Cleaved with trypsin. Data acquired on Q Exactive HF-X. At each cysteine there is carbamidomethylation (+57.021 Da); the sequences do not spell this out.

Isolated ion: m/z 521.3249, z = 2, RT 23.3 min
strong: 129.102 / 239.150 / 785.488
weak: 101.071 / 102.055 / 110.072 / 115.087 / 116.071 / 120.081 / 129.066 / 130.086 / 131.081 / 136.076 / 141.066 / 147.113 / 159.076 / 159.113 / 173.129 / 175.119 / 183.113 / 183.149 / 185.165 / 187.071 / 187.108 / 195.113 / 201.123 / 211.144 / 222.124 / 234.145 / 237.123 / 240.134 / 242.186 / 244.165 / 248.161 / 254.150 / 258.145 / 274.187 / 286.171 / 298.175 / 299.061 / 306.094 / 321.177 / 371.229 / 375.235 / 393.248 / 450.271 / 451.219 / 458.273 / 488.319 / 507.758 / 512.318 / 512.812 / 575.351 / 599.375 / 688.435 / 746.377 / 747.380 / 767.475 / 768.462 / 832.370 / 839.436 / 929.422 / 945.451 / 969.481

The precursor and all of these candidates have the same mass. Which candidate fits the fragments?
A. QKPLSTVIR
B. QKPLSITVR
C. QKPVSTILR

Final answer: B, QKPLSITVR.

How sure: confident, 99%
Peak assignments:
a1	101.071
internal LS-CO	173.129
y1	175.119
internal LS-H2O	183.113
internal PL-CO	183.149
internal LS	201.123
internal PL	211.144
b2-H2O	239.150
b2-NH3	240.134
y2	274.187
internal PLS	298.175
y3	375.235
y7++	393.248
b4-NH3	450.271
y4	488.319
prec-H2O++	512.318
prec-NH3++	512.812
y5	575.351
y6	688.435
y7-H2O	767.475
b7	768.462
y7	785.488